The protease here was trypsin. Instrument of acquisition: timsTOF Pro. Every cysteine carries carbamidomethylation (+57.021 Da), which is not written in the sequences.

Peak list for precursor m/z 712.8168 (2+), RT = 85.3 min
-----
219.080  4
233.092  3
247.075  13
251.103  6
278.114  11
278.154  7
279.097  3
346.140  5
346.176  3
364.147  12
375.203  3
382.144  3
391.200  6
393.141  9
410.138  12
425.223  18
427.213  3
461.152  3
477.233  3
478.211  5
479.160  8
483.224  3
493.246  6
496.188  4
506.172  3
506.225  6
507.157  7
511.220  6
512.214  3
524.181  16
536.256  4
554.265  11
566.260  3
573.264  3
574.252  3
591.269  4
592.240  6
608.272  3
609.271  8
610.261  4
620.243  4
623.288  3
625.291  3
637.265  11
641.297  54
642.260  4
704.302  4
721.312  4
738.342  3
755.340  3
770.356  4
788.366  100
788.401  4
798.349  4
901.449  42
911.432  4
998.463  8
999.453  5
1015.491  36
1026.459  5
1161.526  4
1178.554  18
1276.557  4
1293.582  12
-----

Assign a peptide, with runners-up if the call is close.
MDYNLFSEFMK - 99%

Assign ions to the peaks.
219.080 → a2
247.075 → b2
251.103 → internal DY-CO
278.114 → internal YN
278.154 → y2
279.097 → internal DY
375.203 → internal NLF
382.144 → a3
391.200 → internal YNL
393.141 → internal DYN
410.138 → b3
425.223 → y3
477.233 → internal LFSE
496.188 → a4
506.172 → b4-H2O
506.225 → internal DYNL
507.157 → b4-NH3
511.220 → internal FSEF
524.181 → b4
536.256 → y4-H2O
554.265 → y4
609.271 → a5
620.243 → b5-NH3
623.288 → y5-H2O
637.265 → b5
641.297 → y5
704.302 → p-NH3 2+
770.356 → y6-H2O
788.366 → y6
901.449 → y7
998.463 → y8-NH3
1015.491 → y8
1161.526 → y9-NH3
1178.554 → y9
1276.557 → y10-NH3
1293.582 → y10

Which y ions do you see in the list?
y2, y3, y4, y5, y6, y7, y8, y9 and y10.

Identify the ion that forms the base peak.
The m/z 788.366 peak is y6, meaning the last 6 residues (FSEFMK), charge 1+.

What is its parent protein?
EF-hand domain-containing protein (EDS130_LOCUS27427, A0A814Z5A9, Adineta ricciae), residues 163 to 173; number of other genes with the same peptide: 6.

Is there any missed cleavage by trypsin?
None present.